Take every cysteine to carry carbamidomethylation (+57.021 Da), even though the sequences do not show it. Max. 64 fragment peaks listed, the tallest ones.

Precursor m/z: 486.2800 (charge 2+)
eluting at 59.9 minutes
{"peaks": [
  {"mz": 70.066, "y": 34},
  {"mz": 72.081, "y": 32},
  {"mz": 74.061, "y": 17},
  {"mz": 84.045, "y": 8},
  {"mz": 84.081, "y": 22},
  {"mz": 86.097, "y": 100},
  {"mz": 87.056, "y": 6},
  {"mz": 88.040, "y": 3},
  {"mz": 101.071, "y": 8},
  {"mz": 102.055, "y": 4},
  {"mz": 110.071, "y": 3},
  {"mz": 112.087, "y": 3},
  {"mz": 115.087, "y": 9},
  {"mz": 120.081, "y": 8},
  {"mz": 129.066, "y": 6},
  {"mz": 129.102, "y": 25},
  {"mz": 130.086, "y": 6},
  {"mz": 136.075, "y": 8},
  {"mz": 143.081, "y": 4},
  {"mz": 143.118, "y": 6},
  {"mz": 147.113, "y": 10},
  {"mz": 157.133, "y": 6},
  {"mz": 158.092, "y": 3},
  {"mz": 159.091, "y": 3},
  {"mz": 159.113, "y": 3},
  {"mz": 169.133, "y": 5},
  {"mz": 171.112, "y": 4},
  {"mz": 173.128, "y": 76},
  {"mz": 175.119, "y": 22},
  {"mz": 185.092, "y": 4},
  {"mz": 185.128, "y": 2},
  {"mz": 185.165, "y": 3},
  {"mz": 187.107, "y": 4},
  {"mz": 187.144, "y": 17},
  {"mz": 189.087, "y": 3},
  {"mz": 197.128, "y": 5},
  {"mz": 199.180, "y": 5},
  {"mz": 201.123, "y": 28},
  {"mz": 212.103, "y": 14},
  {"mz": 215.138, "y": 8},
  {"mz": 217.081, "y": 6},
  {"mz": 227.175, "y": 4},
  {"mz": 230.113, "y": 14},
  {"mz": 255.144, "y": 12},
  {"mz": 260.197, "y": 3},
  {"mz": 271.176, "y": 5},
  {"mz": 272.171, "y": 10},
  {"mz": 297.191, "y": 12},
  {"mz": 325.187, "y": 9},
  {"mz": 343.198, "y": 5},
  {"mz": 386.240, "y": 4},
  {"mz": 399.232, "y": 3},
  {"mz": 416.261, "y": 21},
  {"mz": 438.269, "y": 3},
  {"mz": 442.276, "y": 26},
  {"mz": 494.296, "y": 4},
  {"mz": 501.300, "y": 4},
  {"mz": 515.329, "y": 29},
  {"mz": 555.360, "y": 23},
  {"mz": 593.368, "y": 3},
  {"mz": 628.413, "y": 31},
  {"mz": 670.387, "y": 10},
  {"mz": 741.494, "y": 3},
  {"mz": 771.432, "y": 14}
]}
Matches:
1) SLTDLGLPR (0.99)
Modifications: none
Elemental formula: C42H74N12O14
Bond coverage: 6 of 8
From protein: Uncharacterized protein (PANT1444_LOCUS19509, A0A7S0I1X1)
Location: 20-28
Protein's organism: Phaeocystis antarctica
Measured neutral mass: 970.545 Da
Order not shown by the fragments: S1-L2, G6-L7
Ion assignments:
175.119  y1
272.171  y2
442.276  y4
555.360  y5
670.387  y6
771.432  y7
201.123  b2
158.092  y1-NH3
255.144  y2-NH3
173.128  a2
143.118  int. LG-CO
171.112  int. LG
187.144  int. LT-CO
189.087  int. TD-CO
197.128  int. LT-H2O
215.138  int. LT
217.081  int. TD
70.066  P immonium
74.061  T immonium
86.097  L/I immonium
88.040  D immonium
112.087  R-NH3 immonium
Further peaks fit a co-eluting peptide: GATILVGALR (2+, m/z 485.81): b2 129.066, b3 230.113, b4 343.198, y4 416.261, y5 515.329, y6 628.413, y7 741.494

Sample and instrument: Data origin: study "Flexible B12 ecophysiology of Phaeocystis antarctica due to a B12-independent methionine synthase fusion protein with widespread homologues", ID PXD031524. The sample was obtained from Phaeocystis antarctica. Proteins were digested with trypsin. For these measurements the instrument was Q Exactive.